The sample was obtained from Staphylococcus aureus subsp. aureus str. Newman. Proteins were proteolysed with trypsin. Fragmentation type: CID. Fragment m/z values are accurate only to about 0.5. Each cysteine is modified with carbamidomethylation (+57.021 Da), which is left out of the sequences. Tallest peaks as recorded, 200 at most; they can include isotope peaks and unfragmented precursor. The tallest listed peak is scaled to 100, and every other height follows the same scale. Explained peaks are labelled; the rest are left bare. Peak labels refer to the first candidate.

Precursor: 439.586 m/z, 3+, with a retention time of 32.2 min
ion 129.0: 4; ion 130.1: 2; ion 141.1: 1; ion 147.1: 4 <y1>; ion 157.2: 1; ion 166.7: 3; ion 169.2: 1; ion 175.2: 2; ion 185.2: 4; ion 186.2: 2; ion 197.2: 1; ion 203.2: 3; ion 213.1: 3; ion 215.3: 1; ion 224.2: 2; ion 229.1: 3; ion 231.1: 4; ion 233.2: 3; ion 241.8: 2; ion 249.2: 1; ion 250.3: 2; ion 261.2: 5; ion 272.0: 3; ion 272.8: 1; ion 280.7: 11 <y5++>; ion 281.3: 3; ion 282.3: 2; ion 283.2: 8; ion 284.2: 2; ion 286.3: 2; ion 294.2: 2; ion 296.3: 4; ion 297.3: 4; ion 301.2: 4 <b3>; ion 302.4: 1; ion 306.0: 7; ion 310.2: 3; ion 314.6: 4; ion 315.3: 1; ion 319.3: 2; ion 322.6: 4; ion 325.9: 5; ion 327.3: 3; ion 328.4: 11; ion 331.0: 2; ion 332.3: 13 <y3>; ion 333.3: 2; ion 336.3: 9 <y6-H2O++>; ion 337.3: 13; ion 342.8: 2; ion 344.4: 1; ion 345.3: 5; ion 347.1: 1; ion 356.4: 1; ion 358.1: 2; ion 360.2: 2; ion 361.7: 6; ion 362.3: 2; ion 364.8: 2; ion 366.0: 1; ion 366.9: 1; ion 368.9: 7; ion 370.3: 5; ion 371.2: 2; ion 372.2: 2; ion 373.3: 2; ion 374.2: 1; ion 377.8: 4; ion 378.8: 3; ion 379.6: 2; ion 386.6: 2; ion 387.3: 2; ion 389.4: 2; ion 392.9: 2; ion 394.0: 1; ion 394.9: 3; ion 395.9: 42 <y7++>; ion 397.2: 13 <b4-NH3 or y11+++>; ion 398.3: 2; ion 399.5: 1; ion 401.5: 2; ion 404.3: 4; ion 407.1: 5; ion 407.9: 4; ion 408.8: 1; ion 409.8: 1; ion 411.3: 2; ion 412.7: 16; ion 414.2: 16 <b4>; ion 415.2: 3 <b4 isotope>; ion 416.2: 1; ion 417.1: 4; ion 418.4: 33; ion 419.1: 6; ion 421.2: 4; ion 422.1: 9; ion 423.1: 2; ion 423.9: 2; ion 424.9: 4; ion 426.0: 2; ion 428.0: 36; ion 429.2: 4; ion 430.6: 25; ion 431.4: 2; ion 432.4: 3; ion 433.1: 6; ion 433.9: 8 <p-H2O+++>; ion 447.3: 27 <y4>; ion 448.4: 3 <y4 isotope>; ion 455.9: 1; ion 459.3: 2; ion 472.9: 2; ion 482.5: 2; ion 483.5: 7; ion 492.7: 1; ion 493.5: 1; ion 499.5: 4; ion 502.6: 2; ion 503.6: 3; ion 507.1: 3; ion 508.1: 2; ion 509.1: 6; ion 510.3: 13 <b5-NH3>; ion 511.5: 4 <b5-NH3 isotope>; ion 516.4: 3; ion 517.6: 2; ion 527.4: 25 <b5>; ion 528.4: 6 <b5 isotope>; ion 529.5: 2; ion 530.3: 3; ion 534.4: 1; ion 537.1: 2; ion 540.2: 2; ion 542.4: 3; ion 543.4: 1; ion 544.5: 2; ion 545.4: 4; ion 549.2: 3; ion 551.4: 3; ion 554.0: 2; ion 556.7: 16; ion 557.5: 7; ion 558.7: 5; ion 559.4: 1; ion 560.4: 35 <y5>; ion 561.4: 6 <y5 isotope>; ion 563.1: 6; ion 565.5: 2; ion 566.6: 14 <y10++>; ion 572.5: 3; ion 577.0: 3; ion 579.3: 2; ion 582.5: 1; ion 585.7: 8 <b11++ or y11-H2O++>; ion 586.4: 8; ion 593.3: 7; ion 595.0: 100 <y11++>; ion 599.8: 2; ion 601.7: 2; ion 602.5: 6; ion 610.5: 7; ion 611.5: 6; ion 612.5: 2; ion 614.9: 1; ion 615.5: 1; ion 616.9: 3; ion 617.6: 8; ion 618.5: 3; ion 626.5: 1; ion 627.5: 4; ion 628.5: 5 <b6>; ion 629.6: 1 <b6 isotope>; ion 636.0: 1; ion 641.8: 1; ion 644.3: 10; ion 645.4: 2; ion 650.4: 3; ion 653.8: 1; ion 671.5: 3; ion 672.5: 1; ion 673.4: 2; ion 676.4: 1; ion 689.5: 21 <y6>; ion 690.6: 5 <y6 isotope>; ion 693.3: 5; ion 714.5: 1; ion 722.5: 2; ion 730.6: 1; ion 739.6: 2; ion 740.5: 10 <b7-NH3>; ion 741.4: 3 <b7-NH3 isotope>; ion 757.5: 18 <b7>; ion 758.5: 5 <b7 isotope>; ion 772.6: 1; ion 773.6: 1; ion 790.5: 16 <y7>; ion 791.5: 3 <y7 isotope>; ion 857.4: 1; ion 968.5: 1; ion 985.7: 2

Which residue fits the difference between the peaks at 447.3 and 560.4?
Here the gap is 113.1, a match for leucine or isoleucine (L/I) with its residue mass of 113.1.

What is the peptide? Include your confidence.
  KGDIITEIDGKK (confidence 0.99)

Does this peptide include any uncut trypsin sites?
Yes, 2: after K1 and K11.

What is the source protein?
Serine protease HtrA-like (NWMN_1621, A0A0H3K902), residues 348 to 359.

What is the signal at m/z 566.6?
m/z 566.6 represents y10++, namely the last 10 residues (DIITEIDGKK), charge 2+.

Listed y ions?
y1, y3, y4, y5, y6, y7, y10 and y11.